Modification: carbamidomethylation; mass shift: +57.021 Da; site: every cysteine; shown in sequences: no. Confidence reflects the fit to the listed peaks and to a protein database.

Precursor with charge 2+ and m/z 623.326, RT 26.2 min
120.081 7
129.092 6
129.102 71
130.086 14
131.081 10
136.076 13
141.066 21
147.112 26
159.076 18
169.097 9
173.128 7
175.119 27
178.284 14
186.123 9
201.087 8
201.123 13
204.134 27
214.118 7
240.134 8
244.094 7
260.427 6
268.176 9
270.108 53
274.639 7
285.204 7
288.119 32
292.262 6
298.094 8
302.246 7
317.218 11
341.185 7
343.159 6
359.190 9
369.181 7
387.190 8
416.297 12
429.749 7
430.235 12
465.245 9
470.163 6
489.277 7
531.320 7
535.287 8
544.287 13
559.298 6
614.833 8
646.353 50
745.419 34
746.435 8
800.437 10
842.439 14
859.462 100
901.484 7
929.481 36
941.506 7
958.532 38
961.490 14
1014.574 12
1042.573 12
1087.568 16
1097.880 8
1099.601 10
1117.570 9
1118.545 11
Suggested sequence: GTEVNVDDIKR
How sure: 99%
Not ruled out: none in contention
Mods: none
Calculated monoisotopic mass: 1244.6361 Da
Matched intensity: 53%
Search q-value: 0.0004
Observed mass: 1244.637 Da
Annotation: 859.462 is y7 | 270.108 is b3-H2O | 646.353 is y5 | 958.532 is y8 | 745.419 is y6 | 288.119 is b3 | 175.119 is y1 | 141.066 is b2-H2O | 159.076 is b2 | 1087.568 is y9 | 842.439 is y7-NH3 | 544.287 is y9++ | 416.297 is y3 | 430.235 is y7++ | 131.081 is a2 | 359.190 is a4 | 186.123 is internal VN-CO | 387.190 is b4 | 535.287 is y9-H2O++ | 531.320 is y4 | 941.506 is y8-NH3 | 285.204 is y2-H2O | 369.181 is b4-H2O | 214.118 is internal VN | 343.159 is internal EVN

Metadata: Digestion enzyme: trypsin. Spectrometer: Orbitrap Fusion Lumos.